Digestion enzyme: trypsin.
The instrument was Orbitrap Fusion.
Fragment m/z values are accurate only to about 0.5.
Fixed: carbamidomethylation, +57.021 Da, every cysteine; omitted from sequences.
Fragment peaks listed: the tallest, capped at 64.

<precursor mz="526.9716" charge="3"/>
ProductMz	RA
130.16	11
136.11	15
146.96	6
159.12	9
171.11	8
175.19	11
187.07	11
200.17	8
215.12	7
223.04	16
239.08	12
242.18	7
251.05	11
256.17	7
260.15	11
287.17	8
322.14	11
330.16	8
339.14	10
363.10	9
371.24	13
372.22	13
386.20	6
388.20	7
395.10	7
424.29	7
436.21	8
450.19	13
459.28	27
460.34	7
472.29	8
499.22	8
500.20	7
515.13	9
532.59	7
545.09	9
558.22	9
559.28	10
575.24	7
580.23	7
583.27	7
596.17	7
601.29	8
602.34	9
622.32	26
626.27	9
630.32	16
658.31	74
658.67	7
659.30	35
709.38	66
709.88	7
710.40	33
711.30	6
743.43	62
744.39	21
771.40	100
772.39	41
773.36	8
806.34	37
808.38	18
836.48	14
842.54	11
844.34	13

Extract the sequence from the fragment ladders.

Precursor (3+) at m/z 526.9716: neutral mass 1577.893 Da.

The y ladder begins at 19.018 (water plus a proton) and is read from the C-terminus:
y1 146.96: +127.94 = K/Q
y2 260.15: +113.19 = L/I
y3 388.20: +128.05 = K/Q
y4 459.28: +71.08 = A
y5 622.32: +163.04 = Y
y6 709.38: +87.06 = S
y7 808.38: +99.00 = V
Remainder from the last y ion to MH+: 770.52 = residues left unassigned

Take a proton (1.007) as the start and read the b series from the N-terminus:
b2 256.17: +255.16 = a gap (could be R + V, in either order)
b(n) 601.29: +345.12 = residues left unassigned
b(n) 658.31: +57.02 = G
b(n) 771.40: +113.09 = L/I

Together the steps give [255.16 Da][345.12 Da]GLVSYA(K/Q)L(K/Q), with each open stretch written as its mass. L stands for leucine or isoleucine, which have the same mass.

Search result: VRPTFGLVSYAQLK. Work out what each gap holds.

Gap 255.16 -> VR (255.170)
Gap 345.12 -> PTF (345.169)
Total: 1577.893 Da calculated, 1577.893 Da from the precursor.

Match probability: 99%
Marked peaks: 771.40: b(7) | 658.31: b(6) | 709.38: y(6) | 772.39: b(7) iso1 | 459.28: y(4) | 622.32: y(5) | 808.38: y(7) | 630.32: a(6) | 136.11: Y immonium | 371.24: y(3)-NH3 | 239.08: b(2)-NH3 | 260.15: y(2) | 601.29: b(5) | 583.27: b(5)-H2O | 388.20: y(3) | 242.18: y(2)-H2O | 460.34: y(4) iso1 | 256.17: b(2) | 386.20: b(7)++ | 146.96: y(1)